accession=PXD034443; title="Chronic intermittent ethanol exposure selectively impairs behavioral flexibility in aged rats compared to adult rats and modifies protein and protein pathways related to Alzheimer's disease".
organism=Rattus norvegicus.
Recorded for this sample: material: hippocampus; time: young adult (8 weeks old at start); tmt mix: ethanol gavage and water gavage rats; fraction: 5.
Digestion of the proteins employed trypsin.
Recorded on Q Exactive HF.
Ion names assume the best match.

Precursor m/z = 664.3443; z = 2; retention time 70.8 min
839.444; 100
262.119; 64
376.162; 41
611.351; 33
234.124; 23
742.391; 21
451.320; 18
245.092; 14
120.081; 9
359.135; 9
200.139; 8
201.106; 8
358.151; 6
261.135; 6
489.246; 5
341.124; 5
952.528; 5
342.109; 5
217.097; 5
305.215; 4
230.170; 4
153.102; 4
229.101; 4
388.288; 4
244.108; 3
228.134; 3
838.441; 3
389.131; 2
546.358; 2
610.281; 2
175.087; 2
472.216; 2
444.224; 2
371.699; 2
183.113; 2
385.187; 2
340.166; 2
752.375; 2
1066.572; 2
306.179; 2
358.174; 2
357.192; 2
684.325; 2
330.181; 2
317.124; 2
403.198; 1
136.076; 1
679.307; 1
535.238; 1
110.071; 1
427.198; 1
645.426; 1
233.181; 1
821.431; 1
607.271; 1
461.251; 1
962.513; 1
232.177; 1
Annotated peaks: {"Imm-F": 120.081, "internal-NL-CO": 200.139, "internal-PM-CO": 201.106, "internal-NL": 228.134, "internal-PM": 229.101, "a2+": 234.124, "b2-H2O+": 244.108, "b2-NH3+": 245.092, "b2+": 262.119, "tag ion": 305.215, "b3-H2O+": 358.151, "b3-NH3+": 359.135, "b3+": 376.162, "internal-PMC[Carbamidomethyl]": 389.131, "y1+": 451.320, "a4+": 461.251, "b4-NH3+": 472.216, "b4+": 489.246, "y2+": 611.351, "y3+": 742.391, "y4-H2O+": 821.431, "y4+": 839.444, "y5+": 952.528, "y6+": 1066.572}
First choice: NFNLPMC[Carbamidomethyl]K[TMTpro]
Match confidence: 0.99
Theoretical neutral mass: 1326.6749 Da; Matched intensity: 83%; Backbone bonds with an ion: 6 of 7; Source protein: Succinyl-CoA:3-ketoacid coenzyme A transferase 1, mitochondrial (Oxct1, B2GV06); Residues: 229-236